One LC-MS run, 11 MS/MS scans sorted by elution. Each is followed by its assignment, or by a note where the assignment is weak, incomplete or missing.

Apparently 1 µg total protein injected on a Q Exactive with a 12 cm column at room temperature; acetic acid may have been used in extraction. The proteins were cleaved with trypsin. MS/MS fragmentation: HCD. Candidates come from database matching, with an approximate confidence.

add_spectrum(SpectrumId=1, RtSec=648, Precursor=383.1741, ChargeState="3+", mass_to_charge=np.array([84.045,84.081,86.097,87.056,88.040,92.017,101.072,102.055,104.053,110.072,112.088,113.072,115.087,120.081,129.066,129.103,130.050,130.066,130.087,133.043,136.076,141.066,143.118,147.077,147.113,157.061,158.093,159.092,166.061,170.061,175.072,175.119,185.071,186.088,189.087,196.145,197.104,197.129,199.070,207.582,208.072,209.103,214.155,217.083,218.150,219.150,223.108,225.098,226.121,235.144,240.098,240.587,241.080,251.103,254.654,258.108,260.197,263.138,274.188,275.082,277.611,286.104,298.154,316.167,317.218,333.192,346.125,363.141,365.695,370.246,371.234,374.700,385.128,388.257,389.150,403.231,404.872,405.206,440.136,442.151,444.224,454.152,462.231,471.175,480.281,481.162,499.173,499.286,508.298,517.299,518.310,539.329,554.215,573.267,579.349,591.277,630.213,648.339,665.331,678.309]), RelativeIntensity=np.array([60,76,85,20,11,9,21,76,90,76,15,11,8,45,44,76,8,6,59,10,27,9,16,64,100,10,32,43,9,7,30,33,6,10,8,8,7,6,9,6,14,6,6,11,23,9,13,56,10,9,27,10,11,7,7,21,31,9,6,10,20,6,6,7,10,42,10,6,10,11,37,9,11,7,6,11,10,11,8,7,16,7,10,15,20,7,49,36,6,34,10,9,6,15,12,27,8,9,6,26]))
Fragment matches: 147.113 = y1+ +K; 260.197 = y2+ +L; 388.257 = y3+ +Q; 517.299 = y4+ +E; 648.339 = y5+ +M; 225.098 = b2+ +SH; 385.128 = b3+ +C(cam); 442.151 = b4+ +G; 499.173 = b5+ +G; 630.213 = b6+ +M; 129.103 = y1-H2O+; 130.087 = y1-NH3+; 370.246 = y3-H2O+; 499.286 = y4-H2O+; 481.162 = b5-H2O+; 197.104 = a2+; 471.175 = a5+; 275.082 = int C(cam)GG; 389.150 = int MEQ; 84.045 = immonium E-H2O; 84.081 = immonium K-NH3; 86.097 = immonium L/I; 101.072 = immonium Q; 102.055 = immonium E; 104.053 = immonium M; 110.072 = immonium H; 133.043 = immonium C(cam)
Candidates:
* SHC(cam)GGMEQLK with an M+1 precursor (prob. 99%)
Intensity explained: 49%

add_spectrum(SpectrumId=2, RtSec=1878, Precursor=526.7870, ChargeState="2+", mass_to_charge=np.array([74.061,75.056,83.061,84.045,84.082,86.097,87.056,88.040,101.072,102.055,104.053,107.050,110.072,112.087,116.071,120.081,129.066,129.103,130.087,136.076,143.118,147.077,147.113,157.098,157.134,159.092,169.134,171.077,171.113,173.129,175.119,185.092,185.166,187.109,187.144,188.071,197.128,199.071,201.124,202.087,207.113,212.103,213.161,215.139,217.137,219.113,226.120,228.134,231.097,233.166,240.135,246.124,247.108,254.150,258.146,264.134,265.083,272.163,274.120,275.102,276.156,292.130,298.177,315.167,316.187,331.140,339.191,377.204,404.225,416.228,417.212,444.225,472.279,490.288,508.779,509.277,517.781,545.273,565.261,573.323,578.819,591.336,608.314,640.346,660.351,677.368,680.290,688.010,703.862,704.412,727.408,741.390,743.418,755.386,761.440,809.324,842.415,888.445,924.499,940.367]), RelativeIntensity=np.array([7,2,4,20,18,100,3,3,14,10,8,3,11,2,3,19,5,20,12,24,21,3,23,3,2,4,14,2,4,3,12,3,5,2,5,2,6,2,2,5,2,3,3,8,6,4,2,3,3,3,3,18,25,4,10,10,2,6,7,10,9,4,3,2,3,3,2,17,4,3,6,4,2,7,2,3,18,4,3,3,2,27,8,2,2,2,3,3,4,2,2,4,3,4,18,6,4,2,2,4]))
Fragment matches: 147.113 = y1+ +K; 276.156 = y2+ +E; 377.204 = y3+ +T; 490.288 = y4+ +L; 591.336 = y5+ +T; 704.412 = y6+ +I; 761.440 = y7+ +G; 924.499 = y8+ +Y; 292.130 = b2+ +QY; 129.103 = y1-H2O+; 130.087 = y1-NH3+; 258.146 = y2-H2O+; 472.279 = y4-H2O+; 573.323 = y5-H2O+; 274.120 = b2-H2O+; 275.102 = b2-NH3+; 331.140 = b3-H2O+; 444.225 = b4-H2O+; 545.273 = b5-H2O+; 888.445 = b8-H2O+; 101.072 = a1+; 264.134 = a2+; 517.781 = prec-H2O++; 143.118 = int GI-CO; 171.113 = int GI; 187.144 = int IT-CO; 197.128 = int IT-H2O; 215.139 = int IT; 231.097 = int TE; 254.150 = int GIT-H2O; 272.163 = int GIT; 298.177 = int TLT-H2O; 316.187 = int TLT; 74.061 = immonium T; 84.045 = immonium E-H2O; 84.082 = immonium K-NH3; 86.097 = immonium L/I; 102.055 = immonium E; 136.076 = immonium Y
Candidates:
* QYGITLTEK (prob. 99%)
Intensity explained: 63%

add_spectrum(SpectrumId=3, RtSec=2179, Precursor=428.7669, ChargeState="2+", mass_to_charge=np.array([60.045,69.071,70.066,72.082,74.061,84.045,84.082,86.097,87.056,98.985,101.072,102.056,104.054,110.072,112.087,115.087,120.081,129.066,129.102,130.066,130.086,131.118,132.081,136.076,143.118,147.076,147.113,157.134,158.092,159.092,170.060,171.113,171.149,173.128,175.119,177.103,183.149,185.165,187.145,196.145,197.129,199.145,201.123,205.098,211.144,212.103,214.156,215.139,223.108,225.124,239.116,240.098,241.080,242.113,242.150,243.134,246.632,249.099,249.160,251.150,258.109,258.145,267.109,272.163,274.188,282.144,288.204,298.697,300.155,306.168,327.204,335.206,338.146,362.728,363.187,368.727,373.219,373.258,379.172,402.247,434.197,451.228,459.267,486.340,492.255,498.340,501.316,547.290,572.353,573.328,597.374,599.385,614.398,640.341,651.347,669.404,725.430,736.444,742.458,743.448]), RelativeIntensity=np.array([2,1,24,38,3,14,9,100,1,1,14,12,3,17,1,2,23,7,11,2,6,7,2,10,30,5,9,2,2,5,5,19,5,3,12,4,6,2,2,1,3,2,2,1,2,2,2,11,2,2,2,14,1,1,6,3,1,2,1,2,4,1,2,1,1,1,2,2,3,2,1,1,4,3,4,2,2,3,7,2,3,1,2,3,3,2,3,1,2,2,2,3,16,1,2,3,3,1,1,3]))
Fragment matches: 175.119 = y1+ +R; 274.188 = y2+ +V; 373.258 = y3+ +V; 486.340 = y4+ +I; 614.398 = y5+ +Q; 743.448 = y6+ +E; 243.134 = b2+ +LE; 158.092 = y1-NH3+; 597.374 = y5-NH3+; 725.430 = y6-H2O+; 225.124 = b2-H2O+; 215.139 = a2+; 72.082 = immonium V; 84.045 = immonium E-H2O; 86.097 = immonium L/I; 101.072 = immonium Q; 102.056 = immonium E; 112.087 = immonium R-NH3
Candidates:
* LEQIVVR (prob. 90%)
Intensity explained: 41%

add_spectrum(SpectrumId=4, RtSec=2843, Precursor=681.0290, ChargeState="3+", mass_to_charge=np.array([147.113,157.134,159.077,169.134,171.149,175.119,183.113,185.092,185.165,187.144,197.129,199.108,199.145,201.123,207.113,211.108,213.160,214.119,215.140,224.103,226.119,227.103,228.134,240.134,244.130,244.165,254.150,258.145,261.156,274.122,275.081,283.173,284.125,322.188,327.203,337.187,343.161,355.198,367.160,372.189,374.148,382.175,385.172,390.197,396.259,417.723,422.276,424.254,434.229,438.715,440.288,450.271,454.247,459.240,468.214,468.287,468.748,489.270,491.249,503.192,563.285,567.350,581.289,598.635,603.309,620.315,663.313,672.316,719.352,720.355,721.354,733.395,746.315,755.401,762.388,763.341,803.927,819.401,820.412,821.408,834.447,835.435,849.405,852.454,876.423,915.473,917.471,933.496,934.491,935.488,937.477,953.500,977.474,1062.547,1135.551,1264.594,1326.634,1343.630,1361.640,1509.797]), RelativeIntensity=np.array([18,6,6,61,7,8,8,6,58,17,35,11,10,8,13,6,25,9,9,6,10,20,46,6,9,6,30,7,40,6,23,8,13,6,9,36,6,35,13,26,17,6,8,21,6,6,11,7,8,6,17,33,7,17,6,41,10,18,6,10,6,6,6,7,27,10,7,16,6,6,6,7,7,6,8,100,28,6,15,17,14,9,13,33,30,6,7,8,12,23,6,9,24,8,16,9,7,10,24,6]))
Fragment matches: 147.113 = y1+ +K; 261.156 = y2+ +N; 390.197 = y3+ +E; 489.270 = y4+ +V; 603.309 = y5+ +N; 763.341 = y6+ +C(cam); 382.175 = y6++; 876.423 = y7+ +I; 438.715 = y7++; 977.474 = y8+ +T; 1135.551 = y10+ +GT; 1264.594 = y11+ +E; 1361.640 = y12+ +P; 213.160 = b2+ +IV; 567.350 = b6+; 244.130 = y2-NH3+; 372.189 = y3-H2O+; 746.315 = y6-NH3+; 1343.630 = y12-H2O+; 672.316 = y12-H2O++; 185.165 = a2+; 240.134 = int VGT-H2O; 254.150 = int PVG; 258.145 = int VGT; 284.125 = int PEG; 343.161 = int NVE; 355.198 = int PVGT; 374.148 = int C(cam)NV; 385.172 = int PEGT; 503.192 = int C(cam)NVE
Candidates:
* IVPVGTLPEGTTIC(cam)NVENK (prob. 99%)
Intensity explained: 42%

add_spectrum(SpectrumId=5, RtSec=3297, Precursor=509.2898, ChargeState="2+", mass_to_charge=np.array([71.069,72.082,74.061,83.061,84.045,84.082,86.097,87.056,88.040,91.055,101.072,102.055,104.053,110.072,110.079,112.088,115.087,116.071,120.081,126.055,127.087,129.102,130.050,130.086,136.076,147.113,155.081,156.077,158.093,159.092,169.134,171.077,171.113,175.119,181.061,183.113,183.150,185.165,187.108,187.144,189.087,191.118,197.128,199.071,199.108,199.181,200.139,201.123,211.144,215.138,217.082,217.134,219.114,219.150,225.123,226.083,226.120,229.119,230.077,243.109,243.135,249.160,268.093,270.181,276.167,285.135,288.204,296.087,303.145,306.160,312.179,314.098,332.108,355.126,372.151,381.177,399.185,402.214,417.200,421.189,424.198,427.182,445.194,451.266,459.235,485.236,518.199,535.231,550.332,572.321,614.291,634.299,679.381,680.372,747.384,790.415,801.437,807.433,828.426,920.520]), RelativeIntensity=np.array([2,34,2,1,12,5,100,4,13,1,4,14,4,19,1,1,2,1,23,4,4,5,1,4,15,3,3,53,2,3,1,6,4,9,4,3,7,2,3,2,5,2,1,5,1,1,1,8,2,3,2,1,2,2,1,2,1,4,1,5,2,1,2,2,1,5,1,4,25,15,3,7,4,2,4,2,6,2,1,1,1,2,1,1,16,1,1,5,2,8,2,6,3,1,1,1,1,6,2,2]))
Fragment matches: 175.119 = y1+ +R; 288.204 = y2+ +I; 451.266 = y3+ +Y; 550.332 = y4+ +V; 679.381 = y5+ +E; 807.433 = y6+ +Q; 920.520 = y7+ +L; 211.144 = b2+ +PL; 158.093 = y1-NH3+; 790.415 = y6-NH3+; 183.150 = a2+; 72.082 = immonium V; 84.045 = immonium E-H2O; 86.097 = immonium L/I; 101.072 = immonium Q; 102.055 = immonium E; 112.088 = immonium R-NH3; 136.076 = immonium Y
Candidates:
* PLQEVYIR (prob. 95%)
Intensity explained: 37%

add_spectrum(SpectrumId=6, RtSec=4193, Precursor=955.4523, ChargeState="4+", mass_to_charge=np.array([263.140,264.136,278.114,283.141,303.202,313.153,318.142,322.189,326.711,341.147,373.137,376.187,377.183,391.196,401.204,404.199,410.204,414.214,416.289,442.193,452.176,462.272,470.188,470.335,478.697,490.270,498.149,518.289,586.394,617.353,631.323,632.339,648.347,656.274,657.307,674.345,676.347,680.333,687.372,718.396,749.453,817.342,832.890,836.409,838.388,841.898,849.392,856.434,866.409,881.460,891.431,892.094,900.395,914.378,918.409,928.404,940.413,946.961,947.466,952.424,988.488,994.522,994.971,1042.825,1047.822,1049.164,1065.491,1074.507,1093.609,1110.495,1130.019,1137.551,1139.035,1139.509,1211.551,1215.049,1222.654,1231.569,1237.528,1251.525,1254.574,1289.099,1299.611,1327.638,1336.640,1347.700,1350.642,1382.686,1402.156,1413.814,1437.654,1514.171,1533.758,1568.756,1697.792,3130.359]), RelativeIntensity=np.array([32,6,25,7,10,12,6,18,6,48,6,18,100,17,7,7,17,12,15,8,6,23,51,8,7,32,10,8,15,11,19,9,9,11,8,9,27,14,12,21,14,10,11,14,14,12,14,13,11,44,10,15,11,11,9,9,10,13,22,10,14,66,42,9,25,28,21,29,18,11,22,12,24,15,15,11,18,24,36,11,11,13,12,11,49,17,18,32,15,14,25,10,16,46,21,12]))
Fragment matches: 303.202 = y3+ +GVK; 416.289 = y4+ +L; 586.394 = y6+ +GI; 749.453 = y7+ +Y; 1347.700 = y13+; 674.345 = y13++; 1533.758 = y15+ +AD; 1074.507 = y20++; 1231.569 = y22++ +WQ; 1336.640 = y24++ +PL; 891.431 = y24+++; 1047.822 = y28+++; 263.140 = b2+ +VY; 377.183 = b3+ +N; 490.270 = b4+ +L; 676.347 = b5+ +W; 1065.491 = y20-H2O++; 1130.019 = y21-NH3++; 1327.638 = y24-H2O++; 1514.171 = y27-NH3++; 462.272 = a4+; 341.147 = int PDQ; 373.137 = int DQE; 391.196 = int YNL; 414.214 = int NLW; 470.188 = int PDQE; 680.333 = int PDQEPL
Candidates:
* VYNLWPDQEPLWQC(cam)PGYHADSGESHTYGILGVK with an M+2 precursor (prob. 90%)
Intensity explained: 38%

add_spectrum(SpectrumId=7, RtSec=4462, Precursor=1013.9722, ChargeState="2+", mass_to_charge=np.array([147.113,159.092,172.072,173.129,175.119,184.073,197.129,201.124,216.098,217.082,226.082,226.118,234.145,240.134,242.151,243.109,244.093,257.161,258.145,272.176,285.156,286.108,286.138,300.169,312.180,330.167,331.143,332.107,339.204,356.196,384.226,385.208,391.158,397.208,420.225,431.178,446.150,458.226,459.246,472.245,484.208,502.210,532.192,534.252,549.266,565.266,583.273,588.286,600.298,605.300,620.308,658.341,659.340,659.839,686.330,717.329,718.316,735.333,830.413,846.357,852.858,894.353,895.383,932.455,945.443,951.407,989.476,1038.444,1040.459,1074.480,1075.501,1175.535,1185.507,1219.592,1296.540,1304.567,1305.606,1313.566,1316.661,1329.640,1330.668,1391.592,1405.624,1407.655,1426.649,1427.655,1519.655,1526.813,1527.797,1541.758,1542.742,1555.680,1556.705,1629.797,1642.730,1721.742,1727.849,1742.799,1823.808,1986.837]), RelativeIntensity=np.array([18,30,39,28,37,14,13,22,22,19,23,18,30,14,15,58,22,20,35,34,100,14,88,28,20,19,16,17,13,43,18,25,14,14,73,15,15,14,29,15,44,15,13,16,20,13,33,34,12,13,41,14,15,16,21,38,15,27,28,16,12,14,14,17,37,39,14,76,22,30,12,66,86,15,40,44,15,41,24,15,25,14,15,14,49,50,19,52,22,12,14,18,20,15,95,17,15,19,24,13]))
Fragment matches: 147.113 = y1+ +K; 234.145 = y2+ +S; 420.225 = y3+ +W; 549.266 = y4+ +E; 620.308 = y5+ +A; 735.333 = y6+ +D; 951.407 = y8+ +SE; 1038.444 = y9+ +S; 1185.507 = y10+ +F; 1313.566 = y11+ +Q; 1426.649 = y12+ +I; 1555.680 = y13+ +E; 1642.730 = y14+ +S; 172.072 = b2+ +NG; 285.156 = b3+ +L; 384.226 = b4+ +V; 600.298 = b6+ +SE; 717.329 = y6-H2O+; 846.357 = y7-H2O+; 1296.540 = y11-NH3+; 583.273 = b6-NH3+; 257.161 = a3+; 330.167 = int SEI; 332.107 = int SED; 458.226 = int SEIQ; 159.092 = immonium W; 1427.655 = y12+ isotope
Candidates:
* NGLVSEIQFSSEDAEWSK with an M+1 precursor (prob. 75%)

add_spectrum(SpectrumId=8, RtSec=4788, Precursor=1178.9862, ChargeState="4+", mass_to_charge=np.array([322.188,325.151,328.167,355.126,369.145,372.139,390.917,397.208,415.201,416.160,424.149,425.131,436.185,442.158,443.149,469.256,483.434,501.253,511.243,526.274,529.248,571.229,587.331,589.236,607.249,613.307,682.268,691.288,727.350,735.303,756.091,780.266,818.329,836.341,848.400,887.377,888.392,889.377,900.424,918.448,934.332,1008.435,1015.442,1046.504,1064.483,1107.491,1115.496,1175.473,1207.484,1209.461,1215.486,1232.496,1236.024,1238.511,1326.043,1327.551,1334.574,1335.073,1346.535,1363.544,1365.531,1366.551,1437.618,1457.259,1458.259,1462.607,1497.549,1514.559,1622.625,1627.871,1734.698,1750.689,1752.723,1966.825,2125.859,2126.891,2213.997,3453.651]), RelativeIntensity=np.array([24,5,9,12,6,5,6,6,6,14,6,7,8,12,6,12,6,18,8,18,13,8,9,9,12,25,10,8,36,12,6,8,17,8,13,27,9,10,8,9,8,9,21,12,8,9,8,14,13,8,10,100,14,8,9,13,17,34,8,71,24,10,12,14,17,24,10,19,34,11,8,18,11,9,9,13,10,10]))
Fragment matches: 322.188 = y2+ +FR; 469.256 = y3+ +F; 526.274 = y4+ +G; 613.307 = y5+ +S; 727.350 = y6+ +N; 887.377 = y7+ +C(cam); 1015.442 = y8+ +Q; 1175.473 = y9+ +C(cam); 1232.496 = y10+ +G; 1363.544 = y11+ +M; 682.268 = y11++; 1462.607 = y12+ +V; 1622.625 = y13+ +C(cam); 1750.689 = y14+ +Q; 1334.574 = y22++; 2125.859 = y36++; 735.303 = b6+; 836.341 = b7+ +T; 1514.559 = b13+; 1215.486 = y10-NH3+; 1326.043 = y22-NH3++; 1734.698 = y29-NH3++; 355.126 = b3-H2O+; 442.158 = b4-H2O+; 443.149 = b4-NH3+; 589.236 = b5-H2O+; 818.329 = b7-H2O+; 1207.484 = b11-H2O+; 1497.549 = b13-NH3+; 397.208 = int PTPT; 416.160 = int PTC(cam)G; 501.253 = int LQC(cam)V; 529.248 = int PTC(cam)GL; 1335.073 = y22++ isotope
Candidates:
* ENESFQTC(cam)GTAC(cam)EPTC(cam)GLPTPTFC(cam)TLQC(cam)VMGC(cam)QC(cam)NSGFFR with an M+3 precursor (prob. 90%)
Intensity explained: 62%

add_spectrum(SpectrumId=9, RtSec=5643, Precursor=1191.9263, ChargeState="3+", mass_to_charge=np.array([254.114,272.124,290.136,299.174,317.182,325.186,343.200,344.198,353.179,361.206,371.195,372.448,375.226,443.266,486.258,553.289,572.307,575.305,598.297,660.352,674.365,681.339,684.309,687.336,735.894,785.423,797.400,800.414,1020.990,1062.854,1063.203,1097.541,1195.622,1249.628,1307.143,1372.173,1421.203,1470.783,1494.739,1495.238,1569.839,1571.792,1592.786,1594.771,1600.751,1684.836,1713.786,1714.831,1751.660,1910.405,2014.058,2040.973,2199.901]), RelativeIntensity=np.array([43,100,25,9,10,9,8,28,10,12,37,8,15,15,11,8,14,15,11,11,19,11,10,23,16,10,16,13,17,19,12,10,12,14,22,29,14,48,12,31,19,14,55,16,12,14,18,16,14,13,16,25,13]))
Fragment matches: 375.226 = y3+ +VEK; 575.305 = y5+ +AE; 674.365 = y6+ +V; 1470.783 = y13+; 735.894 = y13++; 1569.839 = y14+ +V; 785.423 = y14++; 1684.836 = y15+ +D; 2014.058 = y18+ +TLD; 1249.628 = y22++; 1307.143 = y23++ +D; 1421.203 = y25++ +VE; 1494.739 = y26++ +F; 1592.786 = y28++ +PV; 290.136 = b3+ +TST; 486.258 = b5+ +VP; 272.124 = b3-H2O+; 371.195 = b4-H2O+; 325.186 = int QTL-H2O; 343.200 = int QTL; 344.198 = int PVF; 443.266 = int VPVF; 572.307 = int PVFVE; 687.336 = int PVFVED; 1495.238 = y26++ isotope
Candidates:
* TSTVPVFVEDLNEQTLDDVPDKVEDIVAEVEK with an M+1 precursor (prob. 90%)
Intensity explained: 59%

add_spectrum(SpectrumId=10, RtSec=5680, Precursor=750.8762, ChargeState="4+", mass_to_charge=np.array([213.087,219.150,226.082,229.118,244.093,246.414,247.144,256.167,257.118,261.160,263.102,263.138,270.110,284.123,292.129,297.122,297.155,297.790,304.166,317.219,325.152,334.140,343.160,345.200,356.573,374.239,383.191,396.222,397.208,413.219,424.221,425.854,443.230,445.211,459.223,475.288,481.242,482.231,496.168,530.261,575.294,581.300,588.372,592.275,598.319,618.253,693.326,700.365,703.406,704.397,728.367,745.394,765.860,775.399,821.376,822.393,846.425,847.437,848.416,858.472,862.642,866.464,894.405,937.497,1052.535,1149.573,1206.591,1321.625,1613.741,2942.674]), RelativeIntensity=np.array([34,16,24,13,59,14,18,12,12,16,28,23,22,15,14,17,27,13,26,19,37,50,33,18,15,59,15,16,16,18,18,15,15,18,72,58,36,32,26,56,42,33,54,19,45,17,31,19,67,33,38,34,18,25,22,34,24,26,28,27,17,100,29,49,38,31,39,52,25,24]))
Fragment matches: 317.219 = y3+ +LGK; 374.239 = y4+ +G; 475.288 = y5+ +T; 588.372 = y6+ +L; 703.406 = y7+ +D; 866.464 = y8+ +Y; 937.497 = y9+ +A; 1052.535 = y10+ +D; 1149.573 = y11+ +P; 575.294 = y11++; 1206.591 = y12+ +G; 1321.625 = y13+ +D; 244.093 = b2+ +EN; 343.160 = b3+ +V; 598.319 = b6+ +VGV; 745.394 = b7+ +F; 858.472 = b8+ +L; 226.082 = b2-H2O+; 325.152 = b3-H2O+; 424.221 = b4-H2O+; 481.242 = b5-H2O+; 482.231 = b5-NH3+; 581.300 = b6-NH3+; 728.367 = b7-NH3+; 213.087 = int PD; 219.150 = int VF-CO; 229.118 = int DL; 247.144 = int VF; 256.167 = int VVG; 261.160 = int FL; 263.102 = int FD; 270.110 = int DGP; 284.123 = int PDA; 292.129 = int YQ; 304.166 = int GVF; 334.140 = int FDA; 459.223 = int PVFD; 530.261 = int PVFDA; 693.326 = int PVFDAY
Candidates:
* ENVVGVFLPVFDAYQDGPDAYDLTGLGK with an M+1 precursor (prob. 99%)
Intensity explained: 69%

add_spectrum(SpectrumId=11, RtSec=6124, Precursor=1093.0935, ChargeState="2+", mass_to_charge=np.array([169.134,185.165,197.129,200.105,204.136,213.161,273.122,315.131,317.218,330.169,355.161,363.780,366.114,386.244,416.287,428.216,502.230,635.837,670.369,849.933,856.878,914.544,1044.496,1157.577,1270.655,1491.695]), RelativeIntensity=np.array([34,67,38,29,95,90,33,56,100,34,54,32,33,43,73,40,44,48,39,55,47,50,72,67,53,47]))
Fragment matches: 204.136 = y2+ +GK; 317.218 = y3+ +L; 416.287 = y4+ +V; 914.544 = y9+; 197.129 = b2+ +VP; 1044.496 = b9+; 1157.577 = b10+ +L; 1270.655 = b11+ +I; 169.134 = a2+; 185.165 = int VL-CO; 200.105 = int AQ; 213.161 = int VL; 315.131 = int DAQ; 355.161 = int PQE; 428.216 = int IDAQ; 502.230 = int PQEF
Candidates:
* VPSPQEFMQLIDAQLAVLGK with an M+1 precursor (prob. 90%)
Intensity explained: 70%